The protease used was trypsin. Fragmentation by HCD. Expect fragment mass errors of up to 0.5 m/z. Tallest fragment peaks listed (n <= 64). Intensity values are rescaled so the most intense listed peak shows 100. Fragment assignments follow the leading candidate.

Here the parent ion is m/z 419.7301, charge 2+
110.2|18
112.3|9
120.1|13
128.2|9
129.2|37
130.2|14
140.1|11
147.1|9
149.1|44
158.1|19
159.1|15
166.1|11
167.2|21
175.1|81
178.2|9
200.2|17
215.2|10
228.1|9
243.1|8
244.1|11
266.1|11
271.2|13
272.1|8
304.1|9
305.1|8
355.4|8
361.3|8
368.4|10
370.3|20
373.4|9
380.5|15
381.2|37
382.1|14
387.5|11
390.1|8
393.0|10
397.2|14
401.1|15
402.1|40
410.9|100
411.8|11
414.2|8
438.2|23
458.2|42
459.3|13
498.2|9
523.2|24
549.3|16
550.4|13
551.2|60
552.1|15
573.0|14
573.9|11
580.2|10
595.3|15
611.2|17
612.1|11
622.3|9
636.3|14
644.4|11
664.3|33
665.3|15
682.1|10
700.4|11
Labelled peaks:
y1-NH3: 158.1
a1: 167.2
y1: 175.1
b2: 266.1
y2-NH3: 271.2
b3: 381.2
prec-H2O++: 410.9
b4: 438.2
y4: 458.2
y4 isotope: 459.3
b5: 551.2
b5 isotope: 552.1
y6: 644.4
b6: 664.3
b6 isotope: 665.3
Call: H[Carbamidomethyl]ADGLLR
Estimated confidence: 45%
Alternatives: [Carbamidomethyl]-HADGLLR [45%]
The doubt is over which residue is modified.
Precursor neutral mass: 837.446 Da